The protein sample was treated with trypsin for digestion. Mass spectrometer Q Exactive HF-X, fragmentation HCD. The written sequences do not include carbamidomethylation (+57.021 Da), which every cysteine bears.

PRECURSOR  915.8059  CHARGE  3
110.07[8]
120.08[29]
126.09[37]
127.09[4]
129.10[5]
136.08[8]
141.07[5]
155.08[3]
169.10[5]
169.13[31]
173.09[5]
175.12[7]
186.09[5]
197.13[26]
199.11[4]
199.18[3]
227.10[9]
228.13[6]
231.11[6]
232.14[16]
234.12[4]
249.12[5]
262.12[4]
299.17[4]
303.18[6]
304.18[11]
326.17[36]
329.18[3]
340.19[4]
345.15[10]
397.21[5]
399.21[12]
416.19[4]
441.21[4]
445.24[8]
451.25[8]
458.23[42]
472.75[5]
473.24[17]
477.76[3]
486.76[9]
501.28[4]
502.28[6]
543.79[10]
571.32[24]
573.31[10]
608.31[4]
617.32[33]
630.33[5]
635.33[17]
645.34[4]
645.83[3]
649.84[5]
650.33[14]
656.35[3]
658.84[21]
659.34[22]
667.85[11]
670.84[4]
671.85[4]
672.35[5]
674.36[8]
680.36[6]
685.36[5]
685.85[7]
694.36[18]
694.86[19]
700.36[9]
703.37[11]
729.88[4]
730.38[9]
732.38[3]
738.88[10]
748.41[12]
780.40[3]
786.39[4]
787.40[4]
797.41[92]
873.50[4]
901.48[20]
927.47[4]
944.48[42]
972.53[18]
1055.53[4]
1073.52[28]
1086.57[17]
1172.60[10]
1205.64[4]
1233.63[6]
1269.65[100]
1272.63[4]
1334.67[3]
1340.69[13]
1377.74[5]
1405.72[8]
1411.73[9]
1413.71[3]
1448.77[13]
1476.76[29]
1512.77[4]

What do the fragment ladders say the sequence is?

Precursor: m/z 915.8059; charge: 3+; neutral mass: 2744.396 Da.

Start at 19.018 (water plus a proton) and follow the y series from the C-terminus:
y1 175.12: +156.10 = R
y2 232.14: +57.02 = G
y4 458.23: +226.09 = maybe E + P; order not shown
y5 571.32: +113.09 = L/I
y6 700.36: +129.04 = E
y7 797.41: +97.05 = P
y8 944.48: +147.07 = F
y9 1073.52: +129.04 = E
y10 1172.60: +99.08 = V
y11 1269.65: +97.05 = P
y12 1340.69: +71.04 = A
y13 1411.73: +71.04 = A
y14 1512.77: +101.04 = T
From the last y ion to the whole peptide (MH+): 1232.63 = residues not identified by this step

From the N-terminus, the b series, with one proton (1.007) as its origin:
b2 304.18: +303.17 = maybe F + R; order not shown
b4 502.28: +198.10 = maybe P + T; order not shown
b5 573.31: +71.03 = A
b6 674.36: +101.05 = T
b8 901.48: +227.12 = maybe A + R, or L/I + N, or Q + V; order not shown
b9 972.53: +71.05 = A
b10 1086.57: +114.04 = N
b11 1233.63: +147.06 = F
b12 1334.67: +101.04 = T
b13 1405.72: +71.05 = A
b14 1476.76: +71.04 = A

These singly charged ions give only part of the sequence: [303.17 Da][198.10 Da]AT[227.12 Da]ANFTAAPVEFPEL[226.09 Da]GR. L stands for leucine or isoleucine, which have the same mass.

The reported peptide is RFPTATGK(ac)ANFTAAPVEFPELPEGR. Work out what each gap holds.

303.17 = RF (calculated 303.170)
198.10 = PT (calculated 198.100)
227.12 = GK(ac) (calculated 227.127)
226.09 = PE (calculated 226.095)
The whole peptide comes to 2744.392 Da, against 2744.396 measured.

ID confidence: 99%
Annotated peaks: [(175.12, "y1"), (232.14, "y2"), (458.23, "y4"), (571.32, "y5"), (700.36, "y6"), (797.41, "y7"), (399.21, "y7^2"), (944.48, "y8"), (472.75, "y8^2"), (1073.52, "y9"), (1172.60, "y10"), (1269.65, "y11"), (635.33, "y11^2"), (1340.69, "y12"), (670.84, "y12^2"), (1411.73, "y13"), (1512.77, "y14"), (304.18, "b2"), (502.28, "b4"), (573.31, "b5"), (674.36, "b6"), (901.48, "b8"), (451.25, "b8^2"), (972.53, "b9"), (486.76, "b9^2"), (1086.57, "b10"), (543.79, "b10^2"), (1233.63, "b11"), (617.32, "b11^2"), (1334.67, "b12"), (667.85, "b12^2"), (1405.72, "b13"), (703.37, "b13^2"), (1476.76, "b14"), (738.88, "b14^2"), (441.21, "y4-NH3"), (1055.53, "y9-H2O"), (656.35, "b6-H2O"), (477.76, "b9-H2O^2"), (608.31, "b11-H2O^2"), (658.84, "b12-H2O^2"), (659.34, "b12-NH3^2"), (694.36, "b13-H2O^2"), (694.86, "b13-NH3^2"), (729.88, "b14-H2O^2"), (730.38, "b14-NH3^2"), (873.50, "a8"), (1205.64, "a11"), (1448.77, "a14"), (155.08, "internal-TA-H2O"), (169.10, "internal-AP"), (169.13, "internal-PV-CO"), (173.09, "internal-TA"), (186.09, "internal-AN"), (197.13, "internal-PV"), (199.11, "internal-PT"), (227.10, "internal-PE"), (228.13, "internal-GK(ac)"), (231.11, "internal-FT-H2O"), (234.12, "internal-NF-CO"), (249.12, "internal-FT"), (262.12, "internal-NF"), (299.17, "internal-GK(ac)A"), (326.17, "internal-PVE"), (329.18, "internal-TGK(ac)"), (340.19, "internal-PEL"), (397.21, "internal-APVE"), (473.24, "internal-PVEF"), (120.08, "imm. F"), (126.09, "imm. K(ac)-NH3")]